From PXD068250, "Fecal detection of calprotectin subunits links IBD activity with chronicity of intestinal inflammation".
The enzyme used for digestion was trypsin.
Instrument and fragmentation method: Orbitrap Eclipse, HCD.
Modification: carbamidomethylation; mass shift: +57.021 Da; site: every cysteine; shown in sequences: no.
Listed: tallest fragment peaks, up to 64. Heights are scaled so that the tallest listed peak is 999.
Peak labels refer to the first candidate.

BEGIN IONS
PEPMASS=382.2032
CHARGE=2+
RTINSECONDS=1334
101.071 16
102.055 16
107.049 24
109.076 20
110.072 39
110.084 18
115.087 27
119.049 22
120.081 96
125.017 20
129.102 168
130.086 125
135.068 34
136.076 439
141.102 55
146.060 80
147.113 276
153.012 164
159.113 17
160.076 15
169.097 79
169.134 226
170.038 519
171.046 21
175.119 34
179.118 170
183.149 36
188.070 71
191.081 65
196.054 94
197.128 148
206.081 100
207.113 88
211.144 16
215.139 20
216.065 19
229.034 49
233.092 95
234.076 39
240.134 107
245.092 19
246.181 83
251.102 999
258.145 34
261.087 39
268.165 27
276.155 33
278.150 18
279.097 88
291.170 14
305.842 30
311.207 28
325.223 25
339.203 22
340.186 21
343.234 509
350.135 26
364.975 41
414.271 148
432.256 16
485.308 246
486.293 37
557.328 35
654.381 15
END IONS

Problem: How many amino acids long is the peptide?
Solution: Length: 7 residues.

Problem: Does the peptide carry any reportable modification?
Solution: No, none to report.

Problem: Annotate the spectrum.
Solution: {"251.102": "a2", "343.234": "y3", "136.076": "imm Y", "147.113": "y1", "485.308": "y5", "169.134": "internal PV-28", "129.102": "y1-18", "197.128": "internal PV", "414.271": "y4", "130.086": "y1-17", "240.134": "internal AAP", "279.097": "b2", "246.181": "y2", "169.097": "internal AP", "141.102": "internal AP-28", "261.087": "b2-18", "268.165": "internal APV", "350.135": "b3", "325.223": "y3-18", "339.203": "internal AAPV"}

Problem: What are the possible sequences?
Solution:
- DYAAPVK (0.98)

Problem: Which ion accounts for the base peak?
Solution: The ion a2 gives the peak at m/z 251.102; it corresponds to the first 2 residues (DY), charge 1+, minus CO.

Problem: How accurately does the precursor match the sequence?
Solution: The theoretical value, m/z 382.2029, yields a relative error of +0.8 ppm.

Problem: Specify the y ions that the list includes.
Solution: y1, y2, y3, y4 and y5.

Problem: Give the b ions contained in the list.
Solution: b2 and b3.